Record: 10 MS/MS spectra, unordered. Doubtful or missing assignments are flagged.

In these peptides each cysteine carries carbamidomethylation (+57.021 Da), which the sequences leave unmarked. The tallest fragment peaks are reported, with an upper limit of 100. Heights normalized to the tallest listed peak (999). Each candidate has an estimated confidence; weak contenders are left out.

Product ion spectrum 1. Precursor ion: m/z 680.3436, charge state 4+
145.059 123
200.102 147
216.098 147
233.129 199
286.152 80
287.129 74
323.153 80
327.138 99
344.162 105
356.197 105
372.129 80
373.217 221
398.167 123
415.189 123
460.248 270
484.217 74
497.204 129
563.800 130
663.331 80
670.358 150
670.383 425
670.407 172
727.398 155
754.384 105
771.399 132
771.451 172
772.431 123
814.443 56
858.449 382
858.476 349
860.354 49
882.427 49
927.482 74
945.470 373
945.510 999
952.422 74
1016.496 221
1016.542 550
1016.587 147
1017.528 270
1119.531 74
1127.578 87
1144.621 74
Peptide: no confident match

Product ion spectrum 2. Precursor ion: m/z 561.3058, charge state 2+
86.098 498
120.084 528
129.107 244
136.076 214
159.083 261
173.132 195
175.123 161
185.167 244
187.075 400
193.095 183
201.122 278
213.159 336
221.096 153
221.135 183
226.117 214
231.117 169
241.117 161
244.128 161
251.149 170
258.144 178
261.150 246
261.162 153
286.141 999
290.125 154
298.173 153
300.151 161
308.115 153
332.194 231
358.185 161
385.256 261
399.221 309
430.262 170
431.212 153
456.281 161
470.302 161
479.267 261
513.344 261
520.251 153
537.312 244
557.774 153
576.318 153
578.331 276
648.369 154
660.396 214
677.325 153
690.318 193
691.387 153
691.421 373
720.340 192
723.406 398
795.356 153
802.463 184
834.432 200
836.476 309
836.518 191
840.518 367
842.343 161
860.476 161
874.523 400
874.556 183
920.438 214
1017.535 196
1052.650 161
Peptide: no peptide assigned

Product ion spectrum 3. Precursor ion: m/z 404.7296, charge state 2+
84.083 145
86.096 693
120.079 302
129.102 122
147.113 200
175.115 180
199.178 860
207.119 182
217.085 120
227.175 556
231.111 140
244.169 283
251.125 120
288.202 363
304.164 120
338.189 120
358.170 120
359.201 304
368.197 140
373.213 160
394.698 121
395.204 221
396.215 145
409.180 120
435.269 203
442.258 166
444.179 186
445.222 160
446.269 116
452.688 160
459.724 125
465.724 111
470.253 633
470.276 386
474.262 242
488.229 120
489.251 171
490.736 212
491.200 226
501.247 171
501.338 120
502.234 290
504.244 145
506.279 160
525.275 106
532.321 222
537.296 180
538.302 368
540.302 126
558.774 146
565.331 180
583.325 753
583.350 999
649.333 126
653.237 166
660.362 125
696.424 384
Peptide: QPIPEPK
Assignment confidence: tentative
Other candidates: nothing close
Interpreted peaks: 84.08 is imm. K-NH3, 86.10 is imm. L/I, 129.10 is y1-H2O, 147.11 is y1, 244.17 is y2, 373.21 is y3, 396.22 is precursor-NH3 2+, 470.25 is y4, 565.33 is y5-H2O, 583.35 is y5

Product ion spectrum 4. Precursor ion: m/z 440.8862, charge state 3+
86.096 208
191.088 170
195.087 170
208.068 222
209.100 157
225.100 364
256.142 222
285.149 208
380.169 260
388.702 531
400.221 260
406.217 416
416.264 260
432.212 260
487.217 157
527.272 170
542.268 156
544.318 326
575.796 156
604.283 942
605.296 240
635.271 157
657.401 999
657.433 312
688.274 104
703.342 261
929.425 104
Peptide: unknown

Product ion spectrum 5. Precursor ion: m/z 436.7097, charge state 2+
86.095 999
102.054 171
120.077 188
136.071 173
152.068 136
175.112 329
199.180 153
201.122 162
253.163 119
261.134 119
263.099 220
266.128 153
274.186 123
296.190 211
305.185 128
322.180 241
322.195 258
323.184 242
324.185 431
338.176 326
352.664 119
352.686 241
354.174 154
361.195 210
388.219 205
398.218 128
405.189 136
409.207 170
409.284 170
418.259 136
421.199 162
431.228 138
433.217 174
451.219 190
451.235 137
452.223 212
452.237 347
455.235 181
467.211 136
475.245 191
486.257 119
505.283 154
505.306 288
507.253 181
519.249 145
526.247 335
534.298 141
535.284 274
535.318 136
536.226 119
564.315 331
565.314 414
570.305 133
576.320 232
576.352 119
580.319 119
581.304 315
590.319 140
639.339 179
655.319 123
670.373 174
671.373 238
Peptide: no peptide assigned

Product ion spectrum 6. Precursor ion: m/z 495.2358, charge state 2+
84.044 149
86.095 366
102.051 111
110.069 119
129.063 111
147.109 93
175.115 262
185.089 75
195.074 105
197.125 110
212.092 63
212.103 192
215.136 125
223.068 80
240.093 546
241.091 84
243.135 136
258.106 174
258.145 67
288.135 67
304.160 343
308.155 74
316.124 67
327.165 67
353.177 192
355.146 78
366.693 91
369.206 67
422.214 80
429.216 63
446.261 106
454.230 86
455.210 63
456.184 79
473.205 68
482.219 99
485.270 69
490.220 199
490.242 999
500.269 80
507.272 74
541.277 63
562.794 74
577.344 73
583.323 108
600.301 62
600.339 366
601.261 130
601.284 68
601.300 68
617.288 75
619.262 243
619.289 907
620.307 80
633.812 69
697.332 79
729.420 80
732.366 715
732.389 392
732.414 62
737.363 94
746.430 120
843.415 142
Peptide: EQLEWER
Assignment confidence: tentative
Other candidates: nothing close
Interpreted peaks: 84.04 is imm. E-H2O, 86.10 is imm. L/I, 243.14 is internal LE, 258.11 is b2, 304.16 is y2, 353.18 is b3-H2O, 366.69 is y5 2+, 429.22 is internal LEW, 482.22 is b4-H2O, 490.24 is y3, 601.26 is y4-H2O, 619.29 is y4, 732.37 is y5, 843.42 is y6-NH3

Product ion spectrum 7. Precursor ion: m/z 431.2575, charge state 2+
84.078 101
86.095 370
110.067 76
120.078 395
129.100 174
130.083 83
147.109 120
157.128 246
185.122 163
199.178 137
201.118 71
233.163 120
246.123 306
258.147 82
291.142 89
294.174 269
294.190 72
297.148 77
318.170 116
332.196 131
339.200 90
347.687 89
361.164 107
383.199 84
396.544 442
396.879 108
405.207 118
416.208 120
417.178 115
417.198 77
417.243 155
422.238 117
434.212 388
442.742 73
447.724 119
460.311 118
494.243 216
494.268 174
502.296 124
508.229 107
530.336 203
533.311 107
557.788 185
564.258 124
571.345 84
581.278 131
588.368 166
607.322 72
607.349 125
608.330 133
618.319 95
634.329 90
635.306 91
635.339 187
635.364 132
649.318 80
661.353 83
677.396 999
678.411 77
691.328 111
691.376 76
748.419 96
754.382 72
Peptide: AIFLAAQK
Assignment confidence: doubtful
Other candidates: nothing close
Interpreted peaks: 86.10 is imm. L/I, 120.08 is imm. F, 258.15 is y2-NH3, 332.20 is b3, 339.20 is y6 2+, 417.24 is y4, 530.34 is y5, 677.40 is y6

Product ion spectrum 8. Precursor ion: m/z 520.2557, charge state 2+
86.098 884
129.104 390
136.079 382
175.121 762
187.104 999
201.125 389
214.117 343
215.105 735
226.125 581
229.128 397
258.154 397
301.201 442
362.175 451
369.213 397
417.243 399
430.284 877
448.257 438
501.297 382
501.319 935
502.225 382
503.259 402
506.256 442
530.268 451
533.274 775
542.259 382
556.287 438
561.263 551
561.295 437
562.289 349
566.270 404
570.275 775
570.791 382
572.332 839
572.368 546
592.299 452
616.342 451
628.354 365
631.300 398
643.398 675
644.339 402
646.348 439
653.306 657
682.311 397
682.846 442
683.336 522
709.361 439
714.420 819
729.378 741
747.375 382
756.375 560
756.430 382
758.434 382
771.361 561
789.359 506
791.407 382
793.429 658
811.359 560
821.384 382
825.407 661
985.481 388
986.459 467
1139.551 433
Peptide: DVFISSSER
Assignment confidence: doubtful
Other candidates: nothing close
Interpreted peaks: 86.10 is imm. L/I, 175.12 is y1, 215.11 is b2, 362.18 is b3, 562.29 is b5, 825.41 is y7

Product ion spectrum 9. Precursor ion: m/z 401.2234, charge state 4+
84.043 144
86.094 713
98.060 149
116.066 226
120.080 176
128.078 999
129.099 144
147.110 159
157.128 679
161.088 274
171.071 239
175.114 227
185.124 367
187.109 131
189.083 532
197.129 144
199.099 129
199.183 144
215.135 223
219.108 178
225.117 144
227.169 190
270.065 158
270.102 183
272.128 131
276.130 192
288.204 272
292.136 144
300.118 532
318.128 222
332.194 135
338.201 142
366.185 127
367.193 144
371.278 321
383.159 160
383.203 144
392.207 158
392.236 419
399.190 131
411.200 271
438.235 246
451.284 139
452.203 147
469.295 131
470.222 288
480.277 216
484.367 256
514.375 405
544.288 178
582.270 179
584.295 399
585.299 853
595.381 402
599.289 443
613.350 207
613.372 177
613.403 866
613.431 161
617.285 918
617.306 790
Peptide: none found

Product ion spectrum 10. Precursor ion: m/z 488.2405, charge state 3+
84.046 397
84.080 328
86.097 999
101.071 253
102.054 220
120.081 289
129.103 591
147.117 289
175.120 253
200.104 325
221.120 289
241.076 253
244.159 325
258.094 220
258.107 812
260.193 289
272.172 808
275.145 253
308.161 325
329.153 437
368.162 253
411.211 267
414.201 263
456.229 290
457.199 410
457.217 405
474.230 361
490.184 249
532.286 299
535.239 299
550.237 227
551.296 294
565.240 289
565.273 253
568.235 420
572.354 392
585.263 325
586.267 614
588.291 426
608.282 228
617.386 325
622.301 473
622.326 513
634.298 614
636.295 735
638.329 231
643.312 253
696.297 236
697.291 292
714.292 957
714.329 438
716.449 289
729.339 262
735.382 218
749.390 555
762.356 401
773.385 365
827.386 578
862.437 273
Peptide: unidentified

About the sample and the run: Source species: Homo sapiens. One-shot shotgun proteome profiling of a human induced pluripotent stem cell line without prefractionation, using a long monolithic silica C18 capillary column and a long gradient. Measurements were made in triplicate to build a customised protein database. enzyme=trypsin. The peptides were measured on TripleTOF 5600.